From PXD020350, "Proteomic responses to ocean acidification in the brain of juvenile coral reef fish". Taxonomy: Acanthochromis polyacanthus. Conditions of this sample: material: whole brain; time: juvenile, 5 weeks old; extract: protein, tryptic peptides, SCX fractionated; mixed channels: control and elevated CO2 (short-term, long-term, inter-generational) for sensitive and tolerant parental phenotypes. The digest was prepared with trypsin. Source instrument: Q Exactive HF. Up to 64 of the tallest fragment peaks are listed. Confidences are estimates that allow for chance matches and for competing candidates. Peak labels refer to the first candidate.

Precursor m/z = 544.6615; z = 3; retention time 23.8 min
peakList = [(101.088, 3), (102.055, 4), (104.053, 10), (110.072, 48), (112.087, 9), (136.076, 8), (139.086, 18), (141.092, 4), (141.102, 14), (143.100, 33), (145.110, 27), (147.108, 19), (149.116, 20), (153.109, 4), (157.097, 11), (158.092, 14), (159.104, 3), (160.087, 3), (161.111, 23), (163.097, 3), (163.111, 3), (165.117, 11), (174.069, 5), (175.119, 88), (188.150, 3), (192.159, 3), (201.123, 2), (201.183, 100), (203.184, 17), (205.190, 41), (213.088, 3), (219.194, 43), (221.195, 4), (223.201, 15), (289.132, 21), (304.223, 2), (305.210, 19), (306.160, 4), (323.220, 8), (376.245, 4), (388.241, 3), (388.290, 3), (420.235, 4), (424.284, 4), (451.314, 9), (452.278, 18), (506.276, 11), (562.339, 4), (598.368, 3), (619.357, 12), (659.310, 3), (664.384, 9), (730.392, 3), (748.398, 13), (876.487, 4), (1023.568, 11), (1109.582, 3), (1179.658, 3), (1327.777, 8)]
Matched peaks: 102.055 imm(E), 104.053 imm(M), 112.087 imm(R-NH3), 158.092 y1-NH3, 175.119 y1, 289.132 y2-NH3, 305.210 intact tag, 306.160 y2, 424.284 a1, 452.278 b1, 506.276 y4, 598.368 b5-H2O++, 619.357 y5, 730.392 y6-H2O, 748.398 y6
Peptide call: [iTRAQ8plex]-FK[iTRAQ8plex]ELSIMR [very high]
Mods: an iTRAQ 8-plex tag on the N-terminus and an iTRAQ 8-plex tag on K2
Chemical formula: C60[13C]14H126N18[15N]2O18S
Share of listed intensity explained: 29%
Bond coverage: 6 of 7
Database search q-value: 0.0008
Protein match: Spectrin alpha chain, non-erythrocytic 1 (A0A3Q1EVZ1)
Residues: 29-36